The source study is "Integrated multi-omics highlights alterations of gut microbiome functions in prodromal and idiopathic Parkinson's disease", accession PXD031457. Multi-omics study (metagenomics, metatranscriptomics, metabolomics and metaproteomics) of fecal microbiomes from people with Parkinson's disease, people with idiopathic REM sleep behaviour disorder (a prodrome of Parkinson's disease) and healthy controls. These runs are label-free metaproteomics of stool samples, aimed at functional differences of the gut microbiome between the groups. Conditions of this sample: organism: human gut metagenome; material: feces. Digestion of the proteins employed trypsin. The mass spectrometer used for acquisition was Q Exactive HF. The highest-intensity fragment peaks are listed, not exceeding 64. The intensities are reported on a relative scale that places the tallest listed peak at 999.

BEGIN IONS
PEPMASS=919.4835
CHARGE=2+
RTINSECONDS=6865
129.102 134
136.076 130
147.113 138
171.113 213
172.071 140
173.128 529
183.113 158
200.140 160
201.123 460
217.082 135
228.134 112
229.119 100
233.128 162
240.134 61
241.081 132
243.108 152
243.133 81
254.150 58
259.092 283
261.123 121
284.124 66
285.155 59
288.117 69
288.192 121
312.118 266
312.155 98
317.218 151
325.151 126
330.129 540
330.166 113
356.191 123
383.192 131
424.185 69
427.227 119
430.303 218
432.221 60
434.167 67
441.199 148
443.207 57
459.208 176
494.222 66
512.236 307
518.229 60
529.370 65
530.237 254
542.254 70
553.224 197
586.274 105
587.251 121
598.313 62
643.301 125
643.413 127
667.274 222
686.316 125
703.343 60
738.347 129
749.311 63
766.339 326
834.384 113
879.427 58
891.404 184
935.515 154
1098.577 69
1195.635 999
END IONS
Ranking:
1. SIEEALPYYENVLGLK, 0.99
Modifications: none
Theoretical neutral mass: 1836.9509 Da
Bonds covered: 11 of 15
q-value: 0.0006
Interpreted peaks: 129.102 -> y1-H2O+; 136.076 -> immonium Y; 147.113 -> y1+; 171.113 -> internal LG; 173.128 -> a2+; 183.113 -> b2-H2O+; 201.123 -> b2+; 233.128 -> internal PY-CO; 241.081 -> internal EE-H2O; 243.133 -> internal IE; 259.092 -> internal EE; 261.123 -> internal PY; 312.118 -> internal EEA-H2O; 312.155 -> b3-H2O+; 317.218 -> y3+; 330.129 -> internal EEA; 330.166 -> b3+; 424.185 -> internal PYY; 430.303 -> y4+; 441.199 -> b4-H2O+; 443.207 -> internal IEEA; 459.208 -> b4+; 512.236 -> b5-H2O+; 529.370 -> y5+; 553.224 -> internal PYYE; 643.413 -> y6+; 667.274 -> internal PYYEN; 766.339 -> internal PYYENV; 935.515 -> y8+; 1098.577 -> y9+; 1195.635 -> y10+